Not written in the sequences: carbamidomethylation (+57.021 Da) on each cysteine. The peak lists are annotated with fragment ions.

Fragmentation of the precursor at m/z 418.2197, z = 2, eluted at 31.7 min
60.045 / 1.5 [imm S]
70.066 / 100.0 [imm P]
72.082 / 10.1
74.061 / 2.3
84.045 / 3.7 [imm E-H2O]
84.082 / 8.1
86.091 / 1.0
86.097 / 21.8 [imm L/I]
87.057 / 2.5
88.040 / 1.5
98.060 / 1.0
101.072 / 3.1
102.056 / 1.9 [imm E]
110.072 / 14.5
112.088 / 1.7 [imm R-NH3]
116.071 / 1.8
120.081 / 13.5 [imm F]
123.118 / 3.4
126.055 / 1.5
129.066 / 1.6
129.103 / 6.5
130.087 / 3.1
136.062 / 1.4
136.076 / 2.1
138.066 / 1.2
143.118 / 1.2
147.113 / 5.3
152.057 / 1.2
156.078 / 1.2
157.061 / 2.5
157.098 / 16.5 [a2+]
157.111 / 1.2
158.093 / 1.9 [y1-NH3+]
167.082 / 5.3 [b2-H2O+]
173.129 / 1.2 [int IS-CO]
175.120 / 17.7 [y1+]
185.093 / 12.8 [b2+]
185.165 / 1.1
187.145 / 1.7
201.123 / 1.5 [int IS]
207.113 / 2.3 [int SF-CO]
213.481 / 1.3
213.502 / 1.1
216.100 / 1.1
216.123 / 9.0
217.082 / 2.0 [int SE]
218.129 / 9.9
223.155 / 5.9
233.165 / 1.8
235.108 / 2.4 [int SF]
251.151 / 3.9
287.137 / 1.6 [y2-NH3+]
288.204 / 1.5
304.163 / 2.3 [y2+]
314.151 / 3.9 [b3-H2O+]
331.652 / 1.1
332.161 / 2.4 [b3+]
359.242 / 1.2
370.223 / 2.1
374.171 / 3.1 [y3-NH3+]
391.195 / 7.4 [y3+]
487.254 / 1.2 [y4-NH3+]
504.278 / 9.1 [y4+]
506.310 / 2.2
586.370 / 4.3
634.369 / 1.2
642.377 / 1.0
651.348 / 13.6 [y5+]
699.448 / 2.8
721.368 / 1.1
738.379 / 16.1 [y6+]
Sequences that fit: {"PSFISER": "99%"}
Calculated monoisotopic mass: 834.4236 Da
Precursor mass error: +1.5 ppm
Share of listed intensity explained: 67%
Bonds covered: 6 of 6
Stretches of unproven order: none

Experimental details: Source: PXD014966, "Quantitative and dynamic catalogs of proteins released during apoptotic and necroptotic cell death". Biological source: Homo sapiens. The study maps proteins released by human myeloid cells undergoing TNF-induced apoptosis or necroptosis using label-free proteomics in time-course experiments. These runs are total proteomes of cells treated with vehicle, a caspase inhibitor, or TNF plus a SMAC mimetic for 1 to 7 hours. Sample details: time: 1 h; method: label-free. For digestion, trypsin was used. Fragmentation: HCD.